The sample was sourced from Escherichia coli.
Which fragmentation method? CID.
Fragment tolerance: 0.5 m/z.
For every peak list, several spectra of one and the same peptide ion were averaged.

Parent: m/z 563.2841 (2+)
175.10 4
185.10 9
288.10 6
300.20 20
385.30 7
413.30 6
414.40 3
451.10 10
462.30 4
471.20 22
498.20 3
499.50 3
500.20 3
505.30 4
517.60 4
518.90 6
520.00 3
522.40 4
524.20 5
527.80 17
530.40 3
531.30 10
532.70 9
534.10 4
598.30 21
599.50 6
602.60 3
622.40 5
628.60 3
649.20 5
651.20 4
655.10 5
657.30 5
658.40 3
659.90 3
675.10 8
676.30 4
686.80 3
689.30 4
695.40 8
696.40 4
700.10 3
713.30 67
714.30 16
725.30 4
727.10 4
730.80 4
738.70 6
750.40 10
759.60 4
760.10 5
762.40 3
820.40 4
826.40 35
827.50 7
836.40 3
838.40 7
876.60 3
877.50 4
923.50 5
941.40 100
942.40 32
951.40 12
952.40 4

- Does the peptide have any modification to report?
  Yes. Modification list: oxidation on M6.

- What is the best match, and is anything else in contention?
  {"ALDLDM(ox)YLR": "99%"}

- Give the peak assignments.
  175.10 y1
288.10 y2
451.10 y3
598.30 y4
713.30 y5
826.40 y6
941.40 y7
471.20 y7^2+
527.80 y8^2+
185.10 b2
300.20 b3
413.30 b4
838.40 b7
951.40 b8
657.30 b6-H2O
820.40 b7-H2O
714.30 y5 iso1
827.50 y6 iso1
942.40 y7 iso1
952.40 b8 iso1

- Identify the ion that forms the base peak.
  The peak at m/z 941.40 belongs to y7, i.e. the last 7 residues (DLDMYLR), charge 1+.

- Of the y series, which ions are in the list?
  y1, y2, y3, y4, y5, y6, y7 and y8.